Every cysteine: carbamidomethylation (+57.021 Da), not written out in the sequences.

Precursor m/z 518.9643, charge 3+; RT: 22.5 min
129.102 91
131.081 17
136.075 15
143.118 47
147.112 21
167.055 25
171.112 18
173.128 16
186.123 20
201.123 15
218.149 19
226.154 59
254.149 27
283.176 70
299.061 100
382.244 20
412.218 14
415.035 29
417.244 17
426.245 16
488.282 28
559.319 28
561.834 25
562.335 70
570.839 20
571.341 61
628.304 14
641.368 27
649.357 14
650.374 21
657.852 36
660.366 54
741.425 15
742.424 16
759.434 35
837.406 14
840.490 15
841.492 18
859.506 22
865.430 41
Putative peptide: [Acetyl]-TISAPGKVVTAAAQAK
Confidence: 90%
PTMs: acetylation on the N-terminus; Calculated mass: 1553.8777 Da; Bond coverage: 8 of 15; Observed mass: 1553.871 Da; Residues whose order the peaks leave open: T1-A4, P5-V8, A13-Q14
Assigned peaks:
y1: 147.112
y2: 218.149
y4: 417.244
y5: 488.282
y6: 559.319
y7: 660.366
y8: 759.434
y12++: 570.839
y1-H2O: 129.102
y2-NH3: 201.123
y8-H2O: 741.425
y9-H2O: 840.490
y12-H2O++: 561.834
internal-PGK: 283.176
internal-PGKV: 382.244

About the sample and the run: The sample analysed here came from Homo sapiens. Sample conditions: strain: HEK293T; material: cells. The experiment used HCD for fragmentation.